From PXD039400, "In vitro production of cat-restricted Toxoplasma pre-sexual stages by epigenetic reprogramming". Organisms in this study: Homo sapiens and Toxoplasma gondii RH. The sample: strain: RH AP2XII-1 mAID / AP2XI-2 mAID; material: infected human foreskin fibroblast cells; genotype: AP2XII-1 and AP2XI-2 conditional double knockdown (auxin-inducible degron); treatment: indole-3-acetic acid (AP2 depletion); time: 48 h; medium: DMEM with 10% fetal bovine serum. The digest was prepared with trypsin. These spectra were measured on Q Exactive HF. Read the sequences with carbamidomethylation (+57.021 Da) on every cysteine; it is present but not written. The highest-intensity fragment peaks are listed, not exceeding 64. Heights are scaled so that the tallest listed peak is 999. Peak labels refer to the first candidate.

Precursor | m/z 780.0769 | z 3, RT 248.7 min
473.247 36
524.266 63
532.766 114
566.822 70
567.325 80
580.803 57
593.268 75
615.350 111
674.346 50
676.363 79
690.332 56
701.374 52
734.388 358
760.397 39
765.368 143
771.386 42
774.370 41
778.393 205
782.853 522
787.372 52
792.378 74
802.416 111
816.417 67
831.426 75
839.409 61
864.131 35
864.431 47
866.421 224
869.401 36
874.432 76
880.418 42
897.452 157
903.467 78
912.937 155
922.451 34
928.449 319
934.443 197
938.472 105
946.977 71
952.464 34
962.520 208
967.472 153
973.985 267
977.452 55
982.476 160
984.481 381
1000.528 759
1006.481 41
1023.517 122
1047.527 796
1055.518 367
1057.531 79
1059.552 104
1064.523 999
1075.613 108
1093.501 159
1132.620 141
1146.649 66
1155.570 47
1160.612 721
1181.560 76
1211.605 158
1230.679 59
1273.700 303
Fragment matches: y9 1064.523; b9 1047.527; y9-CH4SO 1000.528; b10 1160.612; b11 1273.700; y7 866.421; b8 934.443; y8 967.472; a10 1132.620; y9^2+ 532.766; y8-CH4SO 903.467; b5 593.268; b9^2+ 524.266; y6-CH4SO 701.374; b7 787.372
ID: TEHPQPPFLLLPTTGCLM[Oxidation]IR selected as M+1 (highly likely, 85%)
Elemental formula: C105H169N27O29S2 | Monoisotopic mass: 2336.2021 Da | Cleavages seen: 8 of 19